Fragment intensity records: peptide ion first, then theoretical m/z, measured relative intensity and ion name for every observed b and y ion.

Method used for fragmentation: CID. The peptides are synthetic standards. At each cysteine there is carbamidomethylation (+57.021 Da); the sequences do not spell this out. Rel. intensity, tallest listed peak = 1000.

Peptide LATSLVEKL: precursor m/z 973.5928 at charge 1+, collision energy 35
286.176 [30] <b3>
373.208 [60] <b4>
389.239 [150] <y3>
486.292 [330] <b5>
488.308 [220] <y4>
585.361 [640] <b6>
601.392 [310] <y5>
688.424 [240] <y6>
714.403 [770] <b7>
789.472 [250] <y7>
842.498 [1000] <b8>
860.509 [350] <y8>

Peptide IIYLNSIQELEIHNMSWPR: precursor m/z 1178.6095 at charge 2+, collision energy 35
390.239 [30] <b3>
458.251 [60] <y3>
503.323 [20] <b4>
545.283 [130] <y4>
617.366 [20] <b5>
676.324 [110] <y5>
704.398 [30] <b6>
770.372 [30] <y12^2>
790.366 [360] <y6>
817.482 [30] <b7>
826.914 [20] <y13^2>
870.430 [40] <y14^2>
927.425 [1000] <y7>
945.540 [30] <b8>
983.994 [130] <y16^2>
1040.509 [470] <y8>
1043.027 [30] <b17^2>
1065.526 [380] <y17^2>
1074.583 [100] <b9>
1091.554 [20] <b18^2>
1122.068 [30] <y18^2>
1169.552 [390] <y9>
1187.667 [40] <b10>
1282.636 [270] <y10>
1316.710 [120] <b11>
1411.679 [260] <y11>
1429.794 [60] <b12>
1539.737 [390] <y12>
1566.853 [200] <b13>
1652.821 [130] <y13>
1680.896 [100] <b14>
1739.853 [130] <y14>
1811.936 [120] <b15>
1853.896 [120] <y15>
1898.968 [60] <b16>
1966.980 [20] <y16>

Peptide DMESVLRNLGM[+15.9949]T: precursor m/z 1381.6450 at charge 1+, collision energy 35
562.218 [12] <b5>
675.302 [24] <b6>
831.403 [108] <b7>
945.446 [60] <b8>
1006.535 [241] <y9>
1058.530 [36] <b9>
1115.551 [36] <b10>
1135.578 [24] <y10>
1262.587 [265] <b11>
1266.618 [1000] <y11>

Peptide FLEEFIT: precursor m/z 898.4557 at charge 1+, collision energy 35
390.202 [40] <b3>
509.261 [30] <y4>
519.245 [140] <b4>
638.303 [140] <y5>
666.313 [430] <b5>
751.387 [160] <y6>
779.397 [1000] <b6>

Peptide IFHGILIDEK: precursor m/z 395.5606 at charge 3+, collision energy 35
147.113 [40] <y1>
199.613 [40] <b3^2>
228.124 [10] <b4^2>
252.637 [180] <y4^2>
276.155 [630] <y2>
284.666 [80] <b5^2>
309.179 [210] <y5^2>
341.208 [140] <b6^2>
391.182 [30] <y3>
455.240 [1000] <b4>
462.761 [60] <y8^2>
504.266 [640] <y4>
519.785 [40] <b9^2>
536.295 [430] <y9^2>
568.324 [430] <b5>
617.350 [230] <y5>
681.408 [340] <b6>
787.456 [20] <y7>
794.492 [10] <b7>

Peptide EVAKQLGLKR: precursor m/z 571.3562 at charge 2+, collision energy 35
175.119 [434] <y1>
229.118 [94] <b2>
300.155 [19] <b3>
303.214 [189] <y2>
357.735 [94] <y6^2>
363.711 [38] <b7^2>
416.298 [94] <y3>
420.253 [94] <b8^2>
421.782 [302] <y7^2>
428.250 [76] <b4>
457.301 [1000] <y8^2>
473.319 [490] <y4>
484.300 [38] <b9^2>
506.835 [812] <y9^2>
556.309 [283] <b5>
586.404 [472] <y5>
669.393 [132] <b6>
714.462 [717] <y6>
726.414 [76] <b7>
839.499 [94] <b8>
842.557 [170] <y7>
913.594 [208] <y8>
967.594 [245] <b9>

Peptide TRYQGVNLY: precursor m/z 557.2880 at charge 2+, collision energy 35
182.081 [90] <y1>
258.156 [40] <b2>
295.165 [90] <y2>
409.208 [150] <y3>
410.209 [80] <b7^2>
421.219 [30] <b3>
466.751 [1000] <b8^2>
549.278 [90] <b4>
565.298 [20] <y5>
606.299 [20] <b5>
693.357 [20] <y6>
705.368 [370] <b6>
819.411 [170] <b7>
856.420 [60] <y7>
932.495 [290] <b8>

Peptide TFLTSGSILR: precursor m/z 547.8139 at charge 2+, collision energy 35
175.119 [70] <y1>
249.123 [600] <b2>
288.203 [80] <y2>
362.207 [290] <b3>
401.287 [80] <y3>
423.756 [120] <y8^2>
463.255 [210] <b4>
488.319 [130] <y4>
497.290 [40] <y9^2>
607.309 [30] <b6>
632.373 [480] <y6>
694.341 [40] <b7>
733.420 [820] <y7>
807.425 [30] <b8>
846.504 [1000] <y8>
920.509 [50] <b9>

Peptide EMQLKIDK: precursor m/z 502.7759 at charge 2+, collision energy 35
147.113 [153] <y1>
252.163 [14] <y4^2>
261.090 [125] <b2>
262.140 [417] <y2>
372.210 [222] <b6^2>
372.734 [181] <y6^2>
375.224 [667] <y3>
389.149 [278] <b3>
429.723 [97] <b7^2>
438.255 [1000] <y7^2>
616.403 [583] <y5>
630.328 [42] <b5>
743.412 [111] <b6>
744.461 [708] <y6>
858.439 [514] <b7>
875.502 [14] <y7>

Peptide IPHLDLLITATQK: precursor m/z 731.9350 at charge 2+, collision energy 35
348.203 [20] <b3>
376.219 [10] <y3>
447.256 [10] <y4>
548.304 [40] <y5>
576.314 [20] <b5>
626.867 [1000] <y11^2>
661.388 [40] <y6>
675.393 [150] <y12^2>
689.398 [20] <b6>
774.472 [30] <y7>
802.482 [20] <b7>
887.556 [40] <y8>
915.566 [30] <b8>
1002.583 [120] <y9>
1115.667 [60] <y10>
1252.726 [30] <y11>